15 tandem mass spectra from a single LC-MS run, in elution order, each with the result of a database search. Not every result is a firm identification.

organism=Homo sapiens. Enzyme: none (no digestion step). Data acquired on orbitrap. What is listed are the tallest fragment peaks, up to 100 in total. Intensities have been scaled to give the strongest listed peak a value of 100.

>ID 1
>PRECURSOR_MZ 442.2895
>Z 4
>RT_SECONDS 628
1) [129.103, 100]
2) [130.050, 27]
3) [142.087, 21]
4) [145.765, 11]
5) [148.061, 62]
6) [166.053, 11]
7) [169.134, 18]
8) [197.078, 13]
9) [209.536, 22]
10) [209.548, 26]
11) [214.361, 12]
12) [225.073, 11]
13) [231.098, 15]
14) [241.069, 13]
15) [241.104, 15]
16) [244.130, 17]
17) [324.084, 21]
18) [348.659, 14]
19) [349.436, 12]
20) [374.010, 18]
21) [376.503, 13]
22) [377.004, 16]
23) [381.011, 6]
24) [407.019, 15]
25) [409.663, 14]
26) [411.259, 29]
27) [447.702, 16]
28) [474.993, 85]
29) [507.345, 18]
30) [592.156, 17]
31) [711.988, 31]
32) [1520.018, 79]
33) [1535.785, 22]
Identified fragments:
b2 2+	129.103
y1-H2O	130.050
y1	148.061
b12 3+	474.993
b13 3+	507.345
b12 2+	711.988
b13	1520.018
Match: KKKKNKKKKSPVPVE - high
Formula: C80H148N24O20; Bonds covered: 4 of 14; Source protein: Leucine-rich repeat flightless-interacting protein 1 (LRRFIP1, Q32MZ4); Organism: Homo sapiens; Order not fixed by the main ion series: K3-V12

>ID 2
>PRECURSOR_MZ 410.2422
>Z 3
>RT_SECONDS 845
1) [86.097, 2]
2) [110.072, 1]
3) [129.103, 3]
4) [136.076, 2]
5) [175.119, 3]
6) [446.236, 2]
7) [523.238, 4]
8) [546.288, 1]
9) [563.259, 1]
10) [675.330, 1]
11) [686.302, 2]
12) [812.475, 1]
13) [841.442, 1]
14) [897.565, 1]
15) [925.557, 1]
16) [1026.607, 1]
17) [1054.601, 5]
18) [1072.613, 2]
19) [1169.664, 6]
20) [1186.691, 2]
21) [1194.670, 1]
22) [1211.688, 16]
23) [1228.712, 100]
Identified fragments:
imm(L/I)	86.097
y1	175.119
y4	546.288
y5	675.330
b6	812.475
a7	897.565
b7	925.557
a8	1026.607
b8	1054.601
y8	1072.613
precursor	1228.712
Match: RRLKEEIER - low; alternatively KRRLEELER - very low

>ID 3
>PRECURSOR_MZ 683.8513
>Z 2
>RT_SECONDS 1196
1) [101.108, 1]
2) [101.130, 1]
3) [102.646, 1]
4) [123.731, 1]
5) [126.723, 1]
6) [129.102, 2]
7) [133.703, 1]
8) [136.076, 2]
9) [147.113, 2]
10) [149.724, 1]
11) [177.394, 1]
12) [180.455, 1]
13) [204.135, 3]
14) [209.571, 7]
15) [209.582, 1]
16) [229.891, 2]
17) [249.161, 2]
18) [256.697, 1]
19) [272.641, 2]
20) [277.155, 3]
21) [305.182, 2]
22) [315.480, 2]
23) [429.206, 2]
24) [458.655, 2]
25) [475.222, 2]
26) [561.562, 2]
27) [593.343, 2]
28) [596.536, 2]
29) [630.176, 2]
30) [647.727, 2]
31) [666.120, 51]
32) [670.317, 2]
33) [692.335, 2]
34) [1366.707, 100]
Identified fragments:
a1	101.108
y1-H2O	129.102
imm(Y)	136.076
y1	147.113
y2	204.135
y3	305.182
b7 2+	475.222
b5	692.335
Match: KRYEDQELTGK - high
Formula: C58H95N17O21; Bonds covered: 5 of 10; Source protein: Tyrosine-protein kinase BAZ1B (BAZ1B, Q9UIG0); Organism: Homo sapiens; Order not fixed by the main ion series: K1-D5, Q6-E7

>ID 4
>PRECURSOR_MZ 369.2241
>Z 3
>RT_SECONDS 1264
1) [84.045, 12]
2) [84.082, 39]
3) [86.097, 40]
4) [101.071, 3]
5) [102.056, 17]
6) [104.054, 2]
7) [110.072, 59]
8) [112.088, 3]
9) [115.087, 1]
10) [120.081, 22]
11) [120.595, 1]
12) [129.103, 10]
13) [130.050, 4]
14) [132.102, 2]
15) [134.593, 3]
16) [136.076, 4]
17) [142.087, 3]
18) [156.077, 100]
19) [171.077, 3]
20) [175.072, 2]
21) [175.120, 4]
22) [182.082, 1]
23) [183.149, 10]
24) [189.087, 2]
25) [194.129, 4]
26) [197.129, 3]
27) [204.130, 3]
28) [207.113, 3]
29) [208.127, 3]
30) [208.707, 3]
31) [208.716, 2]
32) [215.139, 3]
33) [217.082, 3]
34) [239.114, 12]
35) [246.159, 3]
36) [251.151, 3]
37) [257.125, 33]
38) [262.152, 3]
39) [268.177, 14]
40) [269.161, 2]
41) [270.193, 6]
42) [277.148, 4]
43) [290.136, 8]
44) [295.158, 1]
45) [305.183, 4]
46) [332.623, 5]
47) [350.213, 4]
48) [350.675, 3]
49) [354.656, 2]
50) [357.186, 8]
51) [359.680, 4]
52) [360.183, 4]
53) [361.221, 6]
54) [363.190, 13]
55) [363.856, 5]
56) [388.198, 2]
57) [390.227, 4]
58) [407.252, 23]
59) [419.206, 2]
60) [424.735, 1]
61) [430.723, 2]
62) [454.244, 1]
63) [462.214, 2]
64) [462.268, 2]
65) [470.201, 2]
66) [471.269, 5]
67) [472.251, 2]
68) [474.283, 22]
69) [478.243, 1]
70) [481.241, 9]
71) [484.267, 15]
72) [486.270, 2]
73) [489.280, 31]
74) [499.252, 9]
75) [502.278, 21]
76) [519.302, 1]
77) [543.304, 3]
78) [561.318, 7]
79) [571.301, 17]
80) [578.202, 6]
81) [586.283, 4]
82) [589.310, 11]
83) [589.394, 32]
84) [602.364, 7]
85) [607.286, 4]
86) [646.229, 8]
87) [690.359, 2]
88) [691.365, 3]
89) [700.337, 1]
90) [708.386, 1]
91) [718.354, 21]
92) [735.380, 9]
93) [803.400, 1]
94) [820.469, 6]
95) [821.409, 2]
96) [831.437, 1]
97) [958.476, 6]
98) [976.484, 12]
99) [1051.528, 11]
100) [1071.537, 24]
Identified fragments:
imm(Q-NH3)	84.045
imm(L/I)	86.097
imm(Q)	101.071
imm(H)	110.072
imm(R-NH3)	112.088
y1	175.120
b3 2+	204.130
y2	262.152
b2	270.193
y6 2+	350.213
y3	361.221
b3-NH3	390.227
b3	407.252
y4-H2O	471.269
y4-NH3	472.251
y4	489.280
y5	602.364
Match: LRHPIQVSR - very high
Formula: C48H84N18O12; Bonds covered: 7 of 8; Order not fixed by the main ion series: L1-R2
Another precursor seems to contribute: KRFSSEITH (3+), giving y1 156.077, y2 257.125, y4 499.252, b4 519.302, y5 586.283, b6 735.380, y8 976.484

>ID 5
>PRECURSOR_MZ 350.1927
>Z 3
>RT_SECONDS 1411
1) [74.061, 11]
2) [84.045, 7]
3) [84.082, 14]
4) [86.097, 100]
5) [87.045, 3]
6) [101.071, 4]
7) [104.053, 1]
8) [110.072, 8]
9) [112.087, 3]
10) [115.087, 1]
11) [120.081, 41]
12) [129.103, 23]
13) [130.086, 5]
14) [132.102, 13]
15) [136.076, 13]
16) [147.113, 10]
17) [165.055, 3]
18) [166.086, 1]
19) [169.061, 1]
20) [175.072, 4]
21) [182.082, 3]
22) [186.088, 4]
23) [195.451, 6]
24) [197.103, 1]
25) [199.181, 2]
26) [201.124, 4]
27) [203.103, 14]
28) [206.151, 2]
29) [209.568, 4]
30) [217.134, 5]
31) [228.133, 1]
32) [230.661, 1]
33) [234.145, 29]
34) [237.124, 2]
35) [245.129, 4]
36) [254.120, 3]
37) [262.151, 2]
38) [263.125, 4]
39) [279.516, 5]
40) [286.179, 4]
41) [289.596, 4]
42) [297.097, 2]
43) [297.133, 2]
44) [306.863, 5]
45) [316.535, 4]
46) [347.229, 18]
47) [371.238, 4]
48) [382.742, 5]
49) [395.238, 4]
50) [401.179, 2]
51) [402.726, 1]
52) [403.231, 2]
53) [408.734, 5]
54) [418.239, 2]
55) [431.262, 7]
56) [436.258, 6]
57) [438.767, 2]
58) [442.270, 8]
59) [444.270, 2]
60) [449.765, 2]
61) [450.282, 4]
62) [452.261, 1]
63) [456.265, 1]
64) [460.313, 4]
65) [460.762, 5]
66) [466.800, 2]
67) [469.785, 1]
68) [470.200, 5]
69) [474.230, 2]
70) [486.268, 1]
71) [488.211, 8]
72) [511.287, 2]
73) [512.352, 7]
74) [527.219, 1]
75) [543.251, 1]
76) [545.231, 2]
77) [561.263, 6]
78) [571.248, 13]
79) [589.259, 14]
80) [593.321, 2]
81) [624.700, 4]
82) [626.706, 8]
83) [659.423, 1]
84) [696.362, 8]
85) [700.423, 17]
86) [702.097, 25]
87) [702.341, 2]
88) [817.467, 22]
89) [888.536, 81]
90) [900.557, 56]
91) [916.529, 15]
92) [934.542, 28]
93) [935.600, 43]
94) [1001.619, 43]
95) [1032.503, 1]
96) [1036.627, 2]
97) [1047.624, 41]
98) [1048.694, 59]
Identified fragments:
y1 2+	74.061
imm(E-H2O)	84.045
imm(K-NH3)	84.082
imm(L/I)	86.097
imm(R-NH3)	112.087
y1-H2O	129.103
y1-NH3	130.086
y1	147.113
y4 2+	230.661
y2	234.145
y3	347.229
b3	401.179
y4	460.313
b4-H2O	470.200
b4	488.211
a5	561.263
b5-H2O	571.248
b5	589.259
b6	702.341
Match: ERDSTLISK - very high
Formula: C43H77N13O17; Bonds covered: 6 of 8; Source protein: Endoribonuclease Dicer (DICER1, Q9UPY3); Organism: Homo sapiens; Order not fixed by the main ion series: E1-D3

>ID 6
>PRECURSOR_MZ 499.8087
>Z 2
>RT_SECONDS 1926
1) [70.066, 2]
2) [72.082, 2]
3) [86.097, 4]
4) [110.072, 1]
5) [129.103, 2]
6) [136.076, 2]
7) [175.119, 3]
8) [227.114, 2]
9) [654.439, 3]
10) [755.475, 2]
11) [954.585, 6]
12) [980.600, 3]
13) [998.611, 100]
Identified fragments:
imm(P)	70.066
imm(V)	72.082
imm(L/I)	86.097
y1	175.119
b2-NH3	227.114
y6	654.439
y7	755.475
precursor	998.611
Match: SRTPVLVAR - high; alternatively SRTLGLVPR - very low
Formula: C43H79N15O12; Bonds covered: 3 of 8; Source protein: Kinase D-interacting substrate of 220 kDa (KIDINS220, Q9ULH0); Organism: Homo sapiens; Order not fixed by the main ion series: S1-R2, P4-A8

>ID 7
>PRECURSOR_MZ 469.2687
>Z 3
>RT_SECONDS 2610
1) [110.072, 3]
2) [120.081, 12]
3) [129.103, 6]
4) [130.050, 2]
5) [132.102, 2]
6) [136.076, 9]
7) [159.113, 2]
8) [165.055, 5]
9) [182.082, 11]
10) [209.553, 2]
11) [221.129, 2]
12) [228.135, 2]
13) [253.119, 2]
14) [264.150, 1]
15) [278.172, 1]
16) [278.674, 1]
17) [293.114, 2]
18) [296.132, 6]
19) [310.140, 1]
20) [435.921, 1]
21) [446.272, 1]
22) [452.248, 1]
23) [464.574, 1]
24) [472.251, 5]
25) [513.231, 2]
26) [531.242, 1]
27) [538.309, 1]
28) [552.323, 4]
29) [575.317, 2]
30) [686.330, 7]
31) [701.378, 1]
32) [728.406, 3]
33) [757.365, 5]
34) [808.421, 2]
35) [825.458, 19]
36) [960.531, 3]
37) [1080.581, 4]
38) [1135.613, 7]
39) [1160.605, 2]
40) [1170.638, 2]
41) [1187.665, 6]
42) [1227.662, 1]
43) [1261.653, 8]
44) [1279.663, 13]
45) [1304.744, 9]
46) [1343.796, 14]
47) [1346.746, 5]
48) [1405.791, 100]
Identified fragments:
imm(Y)	136.076
b4 2+	278.172
y4	446.272
b7-NH3 2+	472.251
b4-NH3	538.309
y5	575.317
b5-NH3	701.378
b7	960.531
b9-NH3	1170.638
b9	1187.665
precursor	1405.791
Match: RRIEYIEARVT - high
Formula: C61H104N20O18; Bonds covered: 4 of 10; Source protein: Protein BRICK1 (BRK1, Q8WUW1); Organism: Homo sapiens; Order not fixed by the main ion series: R1-E4, Y5-I6, A8-R9, V10-T11

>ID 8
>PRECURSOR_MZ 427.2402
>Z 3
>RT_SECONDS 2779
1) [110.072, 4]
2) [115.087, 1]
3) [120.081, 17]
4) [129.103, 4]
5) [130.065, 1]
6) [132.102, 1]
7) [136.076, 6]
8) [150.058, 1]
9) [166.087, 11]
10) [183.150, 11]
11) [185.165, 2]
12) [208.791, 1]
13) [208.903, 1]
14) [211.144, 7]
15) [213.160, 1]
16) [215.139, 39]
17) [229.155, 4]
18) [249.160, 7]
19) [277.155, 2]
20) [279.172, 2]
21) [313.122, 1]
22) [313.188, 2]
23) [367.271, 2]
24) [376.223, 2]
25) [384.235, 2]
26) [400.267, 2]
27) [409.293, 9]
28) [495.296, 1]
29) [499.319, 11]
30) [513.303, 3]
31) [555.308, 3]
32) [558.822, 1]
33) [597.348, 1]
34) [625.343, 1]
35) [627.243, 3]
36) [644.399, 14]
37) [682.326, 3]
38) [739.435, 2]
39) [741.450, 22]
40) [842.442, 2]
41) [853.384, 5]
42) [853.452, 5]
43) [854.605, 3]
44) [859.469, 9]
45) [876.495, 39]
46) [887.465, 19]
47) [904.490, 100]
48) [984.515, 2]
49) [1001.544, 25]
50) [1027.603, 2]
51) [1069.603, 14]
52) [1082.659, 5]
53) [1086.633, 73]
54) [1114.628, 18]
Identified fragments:
imm(H)	110.072
imm(F)	120.081
imm(Y)	136.076
y1	166.087
y2	279.172
y3	376.223
a6	876.495
b6-NH3	887.465
b6	904.490
b7-NH3	984.515
b7	1001.544
a8	1086.633
b8	1114.628
Match: KYRRYHPLF - high
Formula: C62H90N18O12; Bonds covered: 3 of 8; Source protein: Arf-GAP with Rho-GAP domain, ANK repeat and PH domain-containing protein 1 (ARAP1, Q96P48); Organism: Homo sapiens; Order not fixed by the main ion series: K1-H6

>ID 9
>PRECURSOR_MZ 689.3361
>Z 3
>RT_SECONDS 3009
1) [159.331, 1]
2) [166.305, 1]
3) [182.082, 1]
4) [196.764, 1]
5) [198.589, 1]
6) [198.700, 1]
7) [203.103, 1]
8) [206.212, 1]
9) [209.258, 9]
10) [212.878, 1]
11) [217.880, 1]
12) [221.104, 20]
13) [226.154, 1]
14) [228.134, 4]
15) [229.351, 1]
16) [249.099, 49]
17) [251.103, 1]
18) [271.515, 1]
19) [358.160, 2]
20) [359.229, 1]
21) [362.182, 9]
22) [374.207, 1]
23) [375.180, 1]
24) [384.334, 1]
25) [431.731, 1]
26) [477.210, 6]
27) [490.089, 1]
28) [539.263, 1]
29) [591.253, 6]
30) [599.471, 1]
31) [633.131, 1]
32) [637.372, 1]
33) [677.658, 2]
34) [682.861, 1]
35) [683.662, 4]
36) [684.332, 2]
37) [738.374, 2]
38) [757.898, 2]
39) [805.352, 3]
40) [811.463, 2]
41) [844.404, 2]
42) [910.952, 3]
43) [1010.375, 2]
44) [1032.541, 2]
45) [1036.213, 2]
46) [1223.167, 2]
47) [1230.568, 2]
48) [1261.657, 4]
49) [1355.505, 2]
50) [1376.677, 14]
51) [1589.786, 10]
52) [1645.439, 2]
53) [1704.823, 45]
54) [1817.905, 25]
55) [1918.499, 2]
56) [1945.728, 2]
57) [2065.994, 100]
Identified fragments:
y2-H2O	203.103
a2	221.104
internal PK	226.154
b2	249.099
b3	362.182
internal KGST	374.207
b4	477.210
b5	591.253
precursor-NH3 3+	683.662
y14 2+	738.374
b7	805.352
y16-NH3 2+	844.404
y10	1032.541
y12	1261.657
y13	1376.677
y15	1589.786
y16	1704.823
y17	1817.905
precursor	2065.994
Match: [Gln->pyro-Glu]-QHLDNVDQTGPKAWKGSTT - high
Formula: C89H136N26O31; Bonds covered: 7 of 18; Source protein: Ribosomal RNA-processing protein 8 (RRP8, O43159); Organism: Homo sapiens; Order not fixed by the main ion series: Q1-H2, Q8-T9, G10-T19

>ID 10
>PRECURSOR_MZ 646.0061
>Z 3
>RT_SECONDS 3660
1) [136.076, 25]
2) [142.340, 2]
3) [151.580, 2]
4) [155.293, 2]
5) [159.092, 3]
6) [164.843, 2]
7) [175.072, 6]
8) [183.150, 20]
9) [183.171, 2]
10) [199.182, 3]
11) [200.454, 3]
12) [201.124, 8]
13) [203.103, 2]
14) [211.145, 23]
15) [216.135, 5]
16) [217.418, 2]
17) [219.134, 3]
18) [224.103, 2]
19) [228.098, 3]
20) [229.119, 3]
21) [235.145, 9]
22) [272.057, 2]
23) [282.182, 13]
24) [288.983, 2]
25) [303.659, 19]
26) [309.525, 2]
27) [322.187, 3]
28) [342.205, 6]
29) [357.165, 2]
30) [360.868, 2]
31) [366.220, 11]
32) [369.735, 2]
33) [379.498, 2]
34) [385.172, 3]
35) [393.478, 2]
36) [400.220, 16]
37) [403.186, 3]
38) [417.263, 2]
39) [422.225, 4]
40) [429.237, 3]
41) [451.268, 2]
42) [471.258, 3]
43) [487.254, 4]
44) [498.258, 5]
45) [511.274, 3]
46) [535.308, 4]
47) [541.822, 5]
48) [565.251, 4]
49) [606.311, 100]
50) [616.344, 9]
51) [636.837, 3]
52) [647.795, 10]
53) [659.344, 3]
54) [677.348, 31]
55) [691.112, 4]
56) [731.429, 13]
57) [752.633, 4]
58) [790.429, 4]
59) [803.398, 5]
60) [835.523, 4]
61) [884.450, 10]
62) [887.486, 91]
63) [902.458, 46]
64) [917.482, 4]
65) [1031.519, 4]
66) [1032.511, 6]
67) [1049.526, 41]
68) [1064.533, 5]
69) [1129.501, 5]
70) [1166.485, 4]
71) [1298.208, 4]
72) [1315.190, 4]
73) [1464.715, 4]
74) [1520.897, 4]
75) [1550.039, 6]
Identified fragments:
y3-H2O 2+	159.092
b2	175.072
internal PL-CO	183.150
y4-NH3 2+	203.103
internal PL	211.145
internal SK	216.135
b3-H2O	228.098
internal PLA	282.182
y6 2+	303.659
internal PSSK	400.220
y4	422.225
internal PSSKS	487.254
y6	606.311
y7	677.348
y8	790.429
b9	803.398
b10-H2O	884.450
y9	887.486
b10	902.458
b11-H2O	1031.519
b11-NH3	1032.511
b11	1049.526
Match: SSASTKGPSVFPLAPSSKST - high
Formula: C84H138N22O30; Bonds covered: 8 of 19; Source protein: Immunoglobulin gamma-1 heavy chain (P0DOX5); Organism: Homo sapiens; Order not fixed by the main ion series: A3-S9, P15-S16, S17-T20

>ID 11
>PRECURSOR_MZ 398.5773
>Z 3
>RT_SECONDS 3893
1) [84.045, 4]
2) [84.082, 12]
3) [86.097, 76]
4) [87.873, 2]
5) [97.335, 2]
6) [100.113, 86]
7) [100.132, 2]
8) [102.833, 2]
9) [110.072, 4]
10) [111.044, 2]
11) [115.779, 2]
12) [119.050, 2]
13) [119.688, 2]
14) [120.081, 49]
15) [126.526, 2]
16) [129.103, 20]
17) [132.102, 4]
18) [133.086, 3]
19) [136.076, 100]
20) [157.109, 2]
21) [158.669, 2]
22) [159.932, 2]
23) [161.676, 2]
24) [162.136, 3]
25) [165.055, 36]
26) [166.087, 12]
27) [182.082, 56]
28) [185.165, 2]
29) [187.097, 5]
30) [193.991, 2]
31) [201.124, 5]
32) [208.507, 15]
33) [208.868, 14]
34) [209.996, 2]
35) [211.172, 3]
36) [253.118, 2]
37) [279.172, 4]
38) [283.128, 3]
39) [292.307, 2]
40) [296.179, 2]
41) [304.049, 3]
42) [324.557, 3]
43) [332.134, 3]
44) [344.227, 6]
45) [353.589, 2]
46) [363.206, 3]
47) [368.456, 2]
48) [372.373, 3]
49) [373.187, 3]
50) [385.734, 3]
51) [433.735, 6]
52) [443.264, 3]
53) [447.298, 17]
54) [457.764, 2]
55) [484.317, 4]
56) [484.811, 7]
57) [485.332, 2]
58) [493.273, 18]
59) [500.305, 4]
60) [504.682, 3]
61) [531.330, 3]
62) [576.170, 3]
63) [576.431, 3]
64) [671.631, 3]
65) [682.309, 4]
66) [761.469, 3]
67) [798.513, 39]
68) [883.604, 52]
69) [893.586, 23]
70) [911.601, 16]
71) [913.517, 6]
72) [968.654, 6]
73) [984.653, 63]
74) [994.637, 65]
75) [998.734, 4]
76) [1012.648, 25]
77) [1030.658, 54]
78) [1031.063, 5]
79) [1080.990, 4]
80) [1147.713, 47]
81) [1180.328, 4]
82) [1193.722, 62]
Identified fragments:
imm(K-NH3)	84.082
imm(L/I)	86.097
imm(Y)	136.076
y1	182.082
b3 2+	201.124
b4 2+	279.172
y2	283.128
b7-H2O 2+	447.298
b6	798.513
a7	883.604
b7-H2O	893.586
b7	911.601
a8	984.653
b8-H2O	994.637
b8	1012.648
precursor	1193.722
Match: LRMRIKLTY - very high
Formula: C54H96N16O12S; Bonds covered: 5 of 8; Source protein: AP-1 complex subunit gamma-1 (AP1G1, O43747); Organism: Homo sapiens; Order not fixed by the main ion series: L1-M3, I5-K6

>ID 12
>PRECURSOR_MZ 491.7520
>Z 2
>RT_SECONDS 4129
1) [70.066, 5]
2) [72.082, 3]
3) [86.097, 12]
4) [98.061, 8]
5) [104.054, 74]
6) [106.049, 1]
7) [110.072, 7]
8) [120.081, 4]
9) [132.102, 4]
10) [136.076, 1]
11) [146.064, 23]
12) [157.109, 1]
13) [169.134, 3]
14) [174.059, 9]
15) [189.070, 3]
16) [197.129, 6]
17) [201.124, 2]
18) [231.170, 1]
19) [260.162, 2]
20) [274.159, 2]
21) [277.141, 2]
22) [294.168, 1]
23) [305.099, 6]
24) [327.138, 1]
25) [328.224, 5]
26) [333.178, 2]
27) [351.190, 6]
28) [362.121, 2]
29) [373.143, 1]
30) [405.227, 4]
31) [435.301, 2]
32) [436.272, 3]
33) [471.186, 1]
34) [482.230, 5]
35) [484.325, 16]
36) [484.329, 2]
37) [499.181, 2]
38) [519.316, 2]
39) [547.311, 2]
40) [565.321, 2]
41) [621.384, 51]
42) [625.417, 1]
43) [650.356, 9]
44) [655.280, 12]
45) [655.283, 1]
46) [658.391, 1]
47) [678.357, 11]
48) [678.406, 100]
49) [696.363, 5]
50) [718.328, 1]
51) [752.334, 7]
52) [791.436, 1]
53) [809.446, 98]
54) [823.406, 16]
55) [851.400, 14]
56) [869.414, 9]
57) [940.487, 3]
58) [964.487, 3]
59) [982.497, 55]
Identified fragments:
imm(P)	70.066
imm(V)	72.082
imm(L/I)	86.097
imm(M)	104.054
imm(H)	110.072
y1	132.102
a1	146.064
internal PV-CO	169.134
b1	174.059
internal MG	189.070
internal PV	197.129
y2	231.170
internal HR	294.168
b2	305.099
y3	328.224
internal GHR	351.190
b3	362.121
y7 2+	405.227
a4	471.186
internal MGHR	482.230
y4	484.325
b4	499.181
y5	621.384
b5	655.280
y6	678.406
b6	752.334
y7	809.446
a7	823.406
b7	851.400
precursor	982.497
Match: [Acetyl]-MMGHRPVL - very high
Formula: C42H71N13O10S2; Bonds covered: 7 of 7; Source protein: T-complex protein 1 subunit gamma (CCT3, P49368); Organism: Homo sapiens; Order not fixed by the main ion series: none

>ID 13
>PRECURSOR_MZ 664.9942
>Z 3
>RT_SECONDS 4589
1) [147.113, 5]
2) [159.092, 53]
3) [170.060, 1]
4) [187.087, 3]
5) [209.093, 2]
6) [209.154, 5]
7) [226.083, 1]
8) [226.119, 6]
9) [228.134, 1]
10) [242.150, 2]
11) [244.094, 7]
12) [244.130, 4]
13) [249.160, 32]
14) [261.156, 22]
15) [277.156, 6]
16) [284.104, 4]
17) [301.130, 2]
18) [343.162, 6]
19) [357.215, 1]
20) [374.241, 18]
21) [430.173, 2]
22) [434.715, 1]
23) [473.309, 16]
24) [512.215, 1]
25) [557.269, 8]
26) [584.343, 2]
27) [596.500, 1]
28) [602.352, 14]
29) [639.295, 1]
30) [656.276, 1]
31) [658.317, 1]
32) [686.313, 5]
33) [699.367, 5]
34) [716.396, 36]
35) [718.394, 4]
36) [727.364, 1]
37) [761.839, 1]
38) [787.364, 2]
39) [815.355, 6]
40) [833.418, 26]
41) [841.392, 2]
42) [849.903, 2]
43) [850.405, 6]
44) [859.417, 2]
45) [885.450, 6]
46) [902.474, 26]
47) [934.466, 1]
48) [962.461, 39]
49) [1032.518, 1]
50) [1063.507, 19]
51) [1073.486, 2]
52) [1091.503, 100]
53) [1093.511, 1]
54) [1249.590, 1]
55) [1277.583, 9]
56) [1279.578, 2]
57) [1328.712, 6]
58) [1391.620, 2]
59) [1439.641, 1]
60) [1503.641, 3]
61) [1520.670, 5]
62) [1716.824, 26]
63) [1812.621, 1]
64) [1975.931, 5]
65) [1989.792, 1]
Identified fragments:
y1	147.113
imm(W)	159.092
internal NE-H2O	226.083
internal LN	228.134
internal NE	244.094
y2-NH3	244.130
a2	249.160
y2	261.156
b2	277.156
internal WN	301.130
internal NEV	343.162
y3-NH3	357.215
y3	374.241
internal EWN	430.173
y4	473.309
y5-H2O	584.343
y5	602.352
b10 2+	639.295
y6-NH3	699.367
y6	716.396
b6	718.394
b7	833.418
y14-H2O 2+	849.903
y14-NH3 2+	850.405
y7-NH3	885.450
y7	902.474
a8	934.466
b8	962.461
a9	1063.507
b9-H2O	1073.486
b9	1091.503
a10	1249.590
b10	1277.583
b11	1391.620
b12-NH3	1503.641
b12	1520.670
y14	1716.824
Match: YIIRGDDEEWNEVLNK - very high
Formula: C88H133N23O30; Bonds covered: 11 of 15; Source protein: RNA cytidine acetyltransferase (NAT10, Q9H0A0); Organism: Homo sapiens; Order not fixed by the main ion series: Y1-I2, I3-D6

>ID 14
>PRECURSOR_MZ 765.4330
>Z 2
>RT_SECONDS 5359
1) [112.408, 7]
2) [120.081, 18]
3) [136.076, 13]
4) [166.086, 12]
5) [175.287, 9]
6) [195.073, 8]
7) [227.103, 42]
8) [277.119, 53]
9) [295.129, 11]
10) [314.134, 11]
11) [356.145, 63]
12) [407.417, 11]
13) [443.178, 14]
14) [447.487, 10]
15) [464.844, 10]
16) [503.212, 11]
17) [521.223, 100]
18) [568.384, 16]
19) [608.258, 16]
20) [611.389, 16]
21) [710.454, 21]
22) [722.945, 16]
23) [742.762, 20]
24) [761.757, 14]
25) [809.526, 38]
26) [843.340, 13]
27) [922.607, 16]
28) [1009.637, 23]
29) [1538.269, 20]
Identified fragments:
imm(F)	120.081
y1	166.086
internal PE	227.103
y2-H2O	277.119
y2	295.129
internal SPE	314.134
internal PEE	356.145
internal SPEE	443.178
y4-H2O	503.212
y4	521.223
b6	568.384
y5	608.258
b8	710.454
b9	809.526
b10	922.607
b11	1009.637
Match: VVKAAVAAVLSPEEF - very high
Formula: C71H116N16O21; Bonds covered: 7 of 14; Source protein: BPI fold-containing family B member 1 (BPIFB1, Q8TDL5); Organism: Homo sapiens; Order not fixed by the main ion series: V1-V6, P12-E13

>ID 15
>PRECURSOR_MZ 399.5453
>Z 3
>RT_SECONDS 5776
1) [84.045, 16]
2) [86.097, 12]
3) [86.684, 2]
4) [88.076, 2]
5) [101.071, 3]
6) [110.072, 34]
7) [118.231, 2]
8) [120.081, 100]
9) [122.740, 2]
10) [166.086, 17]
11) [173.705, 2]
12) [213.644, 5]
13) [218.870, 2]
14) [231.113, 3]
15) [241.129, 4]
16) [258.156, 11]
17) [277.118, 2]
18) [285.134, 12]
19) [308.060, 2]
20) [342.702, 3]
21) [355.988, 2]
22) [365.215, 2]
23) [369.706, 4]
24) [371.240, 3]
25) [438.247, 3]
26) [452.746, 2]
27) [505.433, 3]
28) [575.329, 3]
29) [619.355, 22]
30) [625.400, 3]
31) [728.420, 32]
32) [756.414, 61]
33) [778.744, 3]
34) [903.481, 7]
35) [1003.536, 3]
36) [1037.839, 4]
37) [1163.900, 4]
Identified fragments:
imm(Q-NH3)	84.045
imm(L/I)	86.097
imm(Q)	101.071
imm(H)	110.072
imm(F)	120.081
y1	166.086
b2-NH3	241.129
b2	258.156
y2-NH3	277.118
internal FH	285.134
b6-H2O 2+	369.706
b3	371.240
b5	619.355
a6	728.420
b6	756.414
b7	903.481
Match: TRLTFHFQF - very high
Formula: C58H81N15O13; Bonds covered: 6 of 8; Source protein: Sulfotransferase 1C4 (SULT1C4, O75897); Organism: Homo sapiens; Order not fixed by the main ion series: T1-R2, T4-F5